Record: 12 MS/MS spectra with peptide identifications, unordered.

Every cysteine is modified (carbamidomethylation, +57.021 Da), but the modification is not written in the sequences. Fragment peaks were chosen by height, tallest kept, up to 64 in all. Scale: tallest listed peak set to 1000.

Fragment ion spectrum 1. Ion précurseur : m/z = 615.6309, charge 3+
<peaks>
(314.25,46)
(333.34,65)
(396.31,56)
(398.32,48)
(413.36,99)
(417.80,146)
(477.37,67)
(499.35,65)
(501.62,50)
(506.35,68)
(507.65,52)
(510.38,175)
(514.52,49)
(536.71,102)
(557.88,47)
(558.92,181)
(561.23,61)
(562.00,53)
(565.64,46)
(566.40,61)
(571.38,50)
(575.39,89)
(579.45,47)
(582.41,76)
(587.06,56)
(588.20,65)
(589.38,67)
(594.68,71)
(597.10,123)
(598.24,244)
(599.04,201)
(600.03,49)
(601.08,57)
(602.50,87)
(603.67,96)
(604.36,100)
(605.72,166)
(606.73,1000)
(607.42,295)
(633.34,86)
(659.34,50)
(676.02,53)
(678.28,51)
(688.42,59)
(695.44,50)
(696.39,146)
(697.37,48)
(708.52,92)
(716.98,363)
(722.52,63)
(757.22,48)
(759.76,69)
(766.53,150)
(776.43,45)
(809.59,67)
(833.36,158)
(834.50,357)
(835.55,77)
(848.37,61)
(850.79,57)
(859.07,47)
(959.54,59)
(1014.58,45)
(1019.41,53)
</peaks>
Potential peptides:
1. GANAVGYTNYPDNVVYK (probable, 90%)
Matched intensity: 39%; Bonds covered: 7 of 16
Peak identities:
y7: 834.50
y7++: 417.80
y8++ +Y: 499.35
y10++ +TN: 606.73
y11++ +Y: 688.42
y12++ +G: 716.98
y13++ +V: 766.53
y15++ +NA: 859.07
b4: 314.25
b5 +V: 413.36
b7 +GY: 633.34
b9 +TN: 848.37
y5-H2O: 604.36
y7 isotope: 835.55

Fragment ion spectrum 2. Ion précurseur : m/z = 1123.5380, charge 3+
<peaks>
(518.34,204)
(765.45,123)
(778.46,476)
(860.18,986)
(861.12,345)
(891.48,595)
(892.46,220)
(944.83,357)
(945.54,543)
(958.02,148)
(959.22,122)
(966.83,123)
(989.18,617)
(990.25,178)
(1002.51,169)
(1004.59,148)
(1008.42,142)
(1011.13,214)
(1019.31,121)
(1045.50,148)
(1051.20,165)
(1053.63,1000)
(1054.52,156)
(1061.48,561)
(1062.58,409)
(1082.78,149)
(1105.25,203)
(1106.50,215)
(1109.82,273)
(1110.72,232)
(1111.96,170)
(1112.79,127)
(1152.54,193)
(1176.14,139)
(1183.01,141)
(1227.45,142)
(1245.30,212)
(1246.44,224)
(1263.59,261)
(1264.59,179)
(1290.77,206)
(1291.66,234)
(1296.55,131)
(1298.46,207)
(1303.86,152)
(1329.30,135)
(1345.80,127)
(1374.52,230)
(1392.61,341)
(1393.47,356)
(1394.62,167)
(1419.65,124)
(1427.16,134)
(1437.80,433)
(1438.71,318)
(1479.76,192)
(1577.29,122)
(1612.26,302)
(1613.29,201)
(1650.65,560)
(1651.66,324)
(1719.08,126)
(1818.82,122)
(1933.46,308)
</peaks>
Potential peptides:
1. TTTNDELEDMLESGNPAIFTQGIIMETQAAK (probable, 90%)
Matched intensity: 62%; Bonds covered: 13 of 30
Peak identities:
y5: 518.34
y7 +ME: 778.46
y8 +I: 891.48
y9 +I: 1004.59
y10 +G: 1061.48
y12 +TQ: 1290.77
y13 +F: 1437.80
y16 +PAI: 1719.08
y16++: 860.18
y18++ +GN: 945.54
y19++ +S: 989.18
y20++ +E: 1053.63
b9: 1019.31
b11 +ML: 1263.59
b12 +E: 1392.61
b13 +S: 1479.76
b15 +GN: 1650.65
b17 +PA: 1818.82
b18++ +I: 966.83
b22++: 1183.01
b24++ +II: 1296.55
y13-H2O: 1419.65
b11-NH3: 1246.44
b12-H2O: 1374.52
y8 isotope: 892.46
y10 isotope: 1062.58
b11 isotope: 1264.59
b12 isotope: 1393.47
y13 isotope: 1438.71
b15 isotope: 1651.66

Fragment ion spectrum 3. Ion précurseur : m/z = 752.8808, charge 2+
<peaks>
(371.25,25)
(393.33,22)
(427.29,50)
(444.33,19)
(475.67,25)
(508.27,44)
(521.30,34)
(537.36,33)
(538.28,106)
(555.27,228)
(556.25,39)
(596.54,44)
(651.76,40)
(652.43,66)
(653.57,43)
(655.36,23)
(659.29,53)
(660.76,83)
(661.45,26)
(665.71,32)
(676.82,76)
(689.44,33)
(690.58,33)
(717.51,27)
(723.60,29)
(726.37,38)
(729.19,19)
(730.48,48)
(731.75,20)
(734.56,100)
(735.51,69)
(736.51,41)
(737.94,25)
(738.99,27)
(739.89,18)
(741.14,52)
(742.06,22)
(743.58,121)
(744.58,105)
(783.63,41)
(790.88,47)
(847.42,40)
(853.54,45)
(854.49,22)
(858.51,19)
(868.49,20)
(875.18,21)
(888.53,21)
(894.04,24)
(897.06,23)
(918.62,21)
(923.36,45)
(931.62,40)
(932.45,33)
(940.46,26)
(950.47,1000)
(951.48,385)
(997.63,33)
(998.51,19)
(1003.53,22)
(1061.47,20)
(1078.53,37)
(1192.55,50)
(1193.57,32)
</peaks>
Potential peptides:
1. ALQNQPPTFDAFR (confident, 99%)
Matched intensity: 59%; Bonds covered: 8 of 12
Peak identities:
y3 +AFR: 393.33
y4 +D: 508.27
y5 +F: 655.36
y8 +PPT: 950.47
y9 +Q: 1078.53
y10 +N: 1192.55
y11++ +Q: 660.76
b4: 427.29
b5 +Q: 555.27
b6 +P: 652.43
b9 +PTF: 997.63
y9-NH3: 1061.47
b5-H2O: 537.36
b5-NH3: 538.28
p-H2O++: 743.58
b5 isotope: 556.25
y8 isotope: 951.48
b9 isotope: 998.51
y10 isotope: 1193.57

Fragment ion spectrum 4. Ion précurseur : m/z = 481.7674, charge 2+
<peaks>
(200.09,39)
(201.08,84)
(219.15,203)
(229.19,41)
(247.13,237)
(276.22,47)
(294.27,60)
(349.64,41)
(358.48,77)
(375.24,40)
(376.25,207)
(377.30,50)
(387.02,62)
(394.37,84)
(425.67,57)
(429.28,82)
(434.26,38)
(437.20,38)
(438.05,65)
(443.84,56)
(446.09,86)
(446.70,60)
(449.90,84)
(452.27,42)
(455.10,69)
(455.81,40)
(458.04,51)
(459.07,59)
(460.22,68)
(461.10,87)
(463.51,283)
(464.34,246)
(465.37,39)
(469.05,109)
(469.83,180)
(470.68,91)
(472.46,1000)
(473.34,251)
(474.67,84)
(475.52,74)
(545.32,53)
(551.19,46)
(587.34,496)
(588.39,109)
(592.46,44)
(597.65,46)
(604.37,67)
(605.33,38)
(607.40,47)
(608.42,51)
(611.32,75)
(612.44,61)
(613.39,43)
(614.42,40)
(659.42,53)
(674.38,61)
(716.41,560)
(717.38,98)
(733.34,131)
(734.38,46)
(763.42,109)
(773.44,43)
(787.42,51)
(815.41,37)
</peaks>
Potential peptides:
1. FVEPLTTR (confident, 98%)
Matched intensity: 44%; Bonds covered: 4 of 7
Peak identities:
y2 +TR: 276.22
y5 +PLT: 587.34
y6 +E: 716.41
y7 +V: 815.41
b2 +FV: 247.13
b3 +E: 376.25
b2-H2O: 229.19
a2: 219.15
a6: 659.42
p-H2O++: 472.46
y5 isotope: 588.39
y6 isotope: 717.38

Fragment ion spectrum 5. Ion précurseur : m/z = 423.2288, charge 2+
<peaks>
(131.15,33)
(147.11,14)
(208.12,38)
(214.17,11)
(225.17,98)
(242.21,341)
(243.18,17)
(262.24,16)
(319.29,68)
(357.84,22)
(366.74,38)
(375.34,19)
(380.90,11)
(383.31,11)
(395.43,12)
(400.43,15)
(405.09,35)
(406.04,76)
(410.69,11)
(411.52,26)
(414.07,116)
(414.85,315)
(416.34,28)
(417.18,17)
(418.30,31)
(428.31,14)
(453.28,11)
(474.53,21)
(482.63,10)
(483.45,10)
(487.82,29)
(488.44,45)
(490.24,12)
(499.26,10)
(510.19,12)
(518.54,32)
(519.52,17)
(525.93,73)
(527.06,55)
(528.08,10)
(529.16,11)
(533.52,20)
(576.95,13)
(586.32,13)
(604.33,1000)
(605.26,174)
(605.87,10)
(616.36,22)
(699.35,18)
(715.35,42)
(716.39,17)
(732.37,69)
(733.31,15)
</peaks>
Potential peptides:
1. LQWVGDK (confident, 99%)
Matched intensity: 63%; Bonds covered: 4 of 6
Peak identities:
y3 +GDK: 319.29
y4 +V: 418.30
y5 +W: 604.33
y6 +Q: 732.37
y6++: 366.74
b2 +LQ: 242.21
y6-NH3: 715.35
b2-NH3: 225.17
p-H2O++: 414.07
y5 isotope: 605.26
y6-NH3 isotope: 716.39
y6 isotope: 733.31

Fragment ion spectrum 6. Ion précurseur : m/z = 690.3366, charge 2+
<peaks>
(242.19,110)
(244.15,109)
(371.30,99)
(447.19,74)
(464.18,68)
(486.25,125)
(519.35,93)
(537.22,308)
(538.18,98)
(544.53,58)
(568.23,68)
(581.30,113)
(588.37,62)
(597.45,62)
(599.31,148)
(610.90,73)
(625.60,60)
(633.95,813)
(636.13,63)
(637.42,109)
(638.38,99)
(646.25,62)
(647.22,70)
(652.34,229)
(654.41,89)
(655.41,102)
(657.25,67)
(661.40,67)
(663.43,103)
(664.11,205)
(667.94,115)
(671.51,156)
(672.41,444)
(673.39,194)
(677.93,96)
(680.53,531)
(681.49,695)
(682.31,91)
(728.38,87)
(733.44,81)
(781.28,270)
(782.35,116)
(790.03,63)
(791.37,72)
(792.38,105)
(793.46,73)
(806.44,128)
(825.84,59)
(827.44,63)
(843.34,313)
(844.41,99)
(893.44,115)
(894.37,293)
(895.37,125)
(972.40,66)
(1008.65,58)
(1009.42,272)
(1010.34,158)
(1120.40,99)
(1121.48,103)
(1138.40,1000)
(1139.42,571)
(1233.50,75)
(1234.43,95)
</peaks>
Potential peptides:
1. IKEDLEDENFK (confident, 99%)
Matched intensity: 60%; Bonds covered: 9 of 10; Species: Magallana gigas
Peak identities:
y4: 537.22
y5 +D: 652.34
y6 +E: 781.28
y7 +L: 894.37
y8 +D: 1009.42
y9 +E: 1138.40
y10++ +K: 633.95
b2 +IK: 242.19
b3 +E: 371.30
b4 +D: 486.25
b5 +L: 599.31
b6 +E: 728.38
b7 +D: 843.34
b8 +E: 972.40
b10 +NF: 1233.50
y9-H2O: 1120.40
y9-NH3: 1121.48
b5-H2O: 581.30
p-H2O++: 681.49
y4 isotope: 538.18
y6 isotope: 782.35
b7 isotope: 844.41
y7 isotope: 895.37
y8 isotope: 1010.34
y9 isotope: 1139.42

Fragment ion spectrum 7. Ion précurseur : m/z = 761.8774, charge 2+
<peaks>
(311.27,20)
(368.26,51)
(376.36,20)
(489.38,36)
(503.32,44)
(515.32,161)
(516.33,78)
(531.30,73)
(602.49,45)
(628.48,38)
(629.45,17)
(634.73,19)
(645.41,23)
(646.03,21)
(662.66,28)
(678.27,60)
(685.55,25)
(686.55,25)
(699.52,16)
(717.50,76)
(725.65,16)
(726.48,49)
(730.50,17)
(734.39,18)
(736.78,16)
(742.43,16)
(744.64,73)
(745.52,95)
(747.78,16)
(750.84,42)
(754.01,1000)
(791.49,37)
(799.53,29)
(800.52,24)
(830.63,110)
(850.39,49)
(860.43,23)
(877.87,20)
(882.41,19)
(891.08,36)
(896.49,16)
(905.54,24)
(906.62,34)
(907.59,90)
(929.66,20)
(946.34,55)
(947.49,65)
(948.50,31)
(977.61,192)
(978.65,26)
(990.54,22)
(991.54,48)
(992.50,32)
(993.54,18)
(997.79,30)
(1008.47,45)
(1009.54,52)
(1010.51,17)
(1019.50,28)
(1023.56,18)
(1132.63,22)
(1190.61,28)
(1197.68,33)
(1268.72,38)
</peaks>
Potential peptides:
1. SFVGWFNGLPQDR (probable, 90%)
Matched intensity: 12%; Bonds covered: 4 of 12
Peak identities:
y4: 515.32
y5 +L: 628.48
y7 +NG: 799.53
y9 +WF: 1132.63
b9: 1008.47
b9-H2O: 990.54
b9-NH3: 991.54
y5 isotope: 629.45
b9-NH3 isotope: 992.50

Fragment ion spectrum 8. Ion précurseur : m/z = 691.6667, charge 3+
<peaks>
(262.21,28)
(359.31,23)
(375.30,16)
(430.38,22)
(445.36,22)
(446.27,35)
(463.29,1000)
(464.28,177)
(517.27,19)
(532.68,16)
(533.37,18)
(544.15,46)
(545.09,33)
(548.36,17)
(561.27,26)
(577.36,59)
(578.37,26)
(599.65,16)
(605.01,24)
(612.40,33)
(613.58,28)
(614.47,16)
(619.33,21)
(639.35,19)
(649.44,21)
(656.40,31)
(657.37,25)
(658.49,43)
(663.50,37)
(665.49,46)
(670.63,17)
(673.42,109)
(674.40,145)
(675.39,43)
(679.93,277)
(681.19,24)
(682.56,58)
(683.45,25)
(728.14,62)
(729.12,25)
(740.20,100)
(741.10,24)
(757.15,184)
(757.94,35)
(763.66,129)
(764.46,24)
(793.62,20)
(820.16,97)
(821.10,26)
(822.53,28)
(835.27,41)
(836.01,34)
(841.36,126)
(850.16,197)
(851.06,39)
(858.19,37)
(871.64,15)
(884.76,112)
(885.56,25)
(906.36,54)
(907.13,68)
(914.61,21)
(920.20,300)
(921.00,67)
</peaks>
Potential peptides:
1. LGADPNIGDEYSTYFAIAR (probable, 90%)
Matched intensity: 13%; Bonds covered: 5 of 18
Peak identities:
y3 +IAR: 359.31
y5 +FA: 577.36
y6 +Y: 740.20
y7 +T: 841.36
b7: 681.19
y15-H2O++ or y15-NH3++: 850.16
y5 isotope: 578.37
y6 isotope: 741.10

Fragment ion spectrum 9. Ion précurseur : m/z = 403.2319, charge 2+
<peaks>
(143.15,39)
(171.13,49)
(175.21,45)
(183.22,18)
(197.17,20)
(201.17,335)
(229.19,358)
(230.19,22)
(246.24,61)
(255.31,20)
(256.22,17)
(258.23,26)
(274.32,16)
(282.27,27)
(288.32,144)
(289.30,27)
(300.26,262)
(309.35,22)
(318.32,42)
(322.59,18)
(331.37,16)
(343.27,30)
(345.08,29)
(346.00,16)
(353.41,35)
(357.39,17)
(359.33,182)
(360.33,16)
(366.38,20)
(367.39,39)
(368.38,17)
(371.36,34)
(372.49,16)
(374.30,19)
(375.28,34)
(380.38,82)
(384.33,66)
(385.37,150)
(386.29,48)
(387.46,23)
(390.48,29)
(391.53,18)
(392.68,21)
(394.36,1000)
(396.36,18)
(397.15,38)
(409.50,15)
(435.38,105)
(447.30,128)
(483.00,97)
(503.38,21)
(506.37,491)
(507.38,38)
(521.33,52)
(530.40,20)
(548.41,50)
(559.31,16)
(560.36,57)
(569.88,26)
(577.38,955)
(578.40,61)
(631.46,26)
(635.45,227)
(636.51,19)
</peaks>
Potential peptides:
1. DLAFLAR (confident, 99%)
Matched intensity: 67%; Bonds covered: 5 of 6
Peak identities:
y1 +R: 175.21
y2 +A: 246.24
y3 +L: 359.33
y4 +F: 506.37
y5 +A: 577.38
b2 +DL: 229.19
b3 +A: 300.26
b4 +F: 447.30
b6 +LA: 631.46
b3-H2O: 282.27
a2: 201.17
p-H2O++: 394.36
y3 isotope: 360.33
y4 isotope: 507.38
y5 isotope: 578.40

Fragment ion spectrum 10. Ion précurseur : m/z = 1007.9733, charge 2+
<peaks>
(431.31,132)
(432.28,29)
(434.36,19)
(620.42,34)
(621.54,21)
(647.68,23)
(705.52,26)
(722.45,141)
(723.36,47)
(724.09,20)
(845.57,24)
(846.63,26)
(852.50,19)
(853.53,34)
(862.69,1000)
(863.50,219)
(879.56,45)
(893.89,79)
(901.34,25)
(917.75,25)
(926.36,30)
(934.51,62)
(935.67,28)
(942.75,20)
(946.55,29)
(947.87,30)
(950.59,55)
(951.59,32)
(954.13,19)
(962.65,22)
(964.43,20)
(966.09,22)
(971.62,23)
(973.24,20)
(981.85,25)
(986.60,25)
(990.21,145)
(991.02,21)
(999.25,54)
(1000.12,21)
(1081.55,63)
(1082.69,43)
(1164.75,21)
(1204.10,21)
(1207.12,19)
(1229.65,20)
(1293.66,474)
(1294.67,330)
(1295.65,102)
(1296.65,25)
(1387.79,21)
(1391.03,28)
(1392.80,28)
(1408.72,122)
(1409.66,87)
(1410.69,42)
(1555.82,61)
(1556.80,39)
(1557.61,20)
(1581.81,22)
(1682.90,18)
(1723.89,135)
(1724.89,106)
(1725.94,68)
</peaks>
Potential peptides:
1. YKPAFDPDMASTAWTWK (confident, 99%)
Matched intensity: 65%; Bonds covered: 10 of 16
Peak identities:
y3 +TWK: 434.36
y4 +W: 620.42
y7 +STA: 879.56
y8 +A: 950.59
y9 +M: 1081.55
y11 +PD: 1293.66
y12 +D: 1408.72
y13 +F: 1555.82
y15 +PA: 1723.89
y15++: 862.69
b6: 722.45
b8 +PD: 934.51
b14: 1581.81
b15 +T: 1682.90
p-H2O++: 999.25
b6 isotope: 723.36
b8 isotope: 935.67
y8 isotope: 951.59
y9 isotope: 1082.69
y11 isotope: 1294.67
y12 isotope: 1409.66
y13 isotope: 1556.80
y15 isotope: 1724.89

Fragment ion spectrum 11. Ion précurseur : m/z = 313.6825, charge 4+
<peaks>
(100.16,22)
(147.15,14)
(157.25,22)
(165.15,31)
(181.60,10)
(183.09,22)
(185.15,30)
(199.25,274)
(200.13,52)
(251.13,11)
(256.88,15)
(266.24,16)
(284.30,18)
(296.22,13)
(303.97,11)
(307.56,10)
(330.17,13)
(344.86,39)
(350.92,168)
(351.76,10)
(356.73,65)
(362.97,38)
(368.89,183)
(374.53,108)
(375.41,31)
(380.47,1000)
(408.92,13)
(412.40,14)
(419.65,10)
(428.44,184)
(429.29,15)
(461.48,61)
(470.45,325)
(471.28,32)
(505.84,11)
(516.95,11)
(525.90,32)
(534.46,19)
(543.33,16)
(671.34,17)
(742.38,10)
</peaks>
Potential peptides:
1. IAQGLKEDLHK (confident, 99%)
Matched intensity: 70%; Bonds covered: 4 of 10
Peak identities:
y3++ +LHK: 199.25
y8++: 470.45
y9+++ +Q: 356.73
y10+++ +A: 380.47
b2 +IA: 185.15
b8++: 428.44
y8-H2O++: 461.48
y9-H2O+++ or y9-NH3+++: 350.92

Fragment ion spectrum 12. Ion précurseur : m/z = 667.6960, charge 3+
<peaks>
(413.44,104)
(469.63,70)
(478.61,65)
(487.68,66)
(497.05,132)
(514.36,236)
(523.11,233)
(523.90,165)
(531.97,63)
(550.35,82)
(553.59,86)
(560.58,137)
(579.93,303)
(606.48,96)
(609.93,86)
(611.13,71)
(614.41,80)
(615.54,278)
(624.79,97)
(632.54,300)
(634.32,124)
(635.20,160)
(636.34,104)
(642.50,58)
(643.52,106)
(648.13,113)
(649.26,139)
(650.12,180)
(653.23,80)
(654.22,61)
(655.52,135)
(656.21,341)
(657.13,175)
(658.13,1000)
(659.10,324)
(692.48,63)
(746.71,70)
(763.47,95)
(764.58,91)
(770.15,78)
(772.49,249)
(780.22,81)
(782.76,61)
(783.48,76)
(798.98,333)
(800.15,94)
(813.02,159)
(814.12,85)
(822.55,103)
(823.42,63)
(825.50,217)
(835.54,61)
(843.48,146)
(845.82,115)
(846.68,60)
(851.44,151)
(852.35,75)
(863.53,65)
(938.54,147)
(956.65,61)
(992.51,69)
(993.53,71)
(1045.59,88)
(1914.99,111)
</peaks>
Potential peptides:
1. YGIKDAPQTAIATPLGQTR (probable, 90%)
Matched intensity: 30%; Bonds covered: 7 of 18
Peak identities:
y7: 772.49
y8 +A: 843.48
y9 +I: 956.65
b6: 648.13
b9++ +PQT: 487.68
b10 +A: 1045.59
b10++: 523.11
b11++ +I: 579.93
b12++ +A: 615.54
b16++: 798.98
b17++ +Q: 863.53
y6-H2O: 653.23
y9-H2O: 938.54
b12-H2O++: 606.48
y10++ or b10-H2O++: 514.36
y8-H2O or y16-H2O++: 825.50

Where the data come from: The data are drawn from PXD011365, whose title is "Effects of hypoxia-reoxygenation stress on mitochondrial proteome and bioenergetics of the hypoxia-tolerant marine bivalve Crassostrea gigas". The sample was taken from Magallana gigas. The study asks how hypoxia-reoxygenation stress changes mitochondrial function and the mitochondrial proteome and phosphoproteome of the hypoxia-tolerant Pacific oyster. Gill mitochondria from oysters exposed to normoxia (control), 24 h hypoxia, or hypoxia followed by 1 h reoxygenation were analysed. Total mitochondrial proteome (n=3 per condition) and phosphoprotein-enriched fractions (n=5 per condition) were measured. Experimental condition: material: gill mitochondria; extract: phosphoprotein-enriched mitochondrial proteins. Digestion protease: trypsin. Fragments were measured at unit resolution, so match them within 0.5 m/z.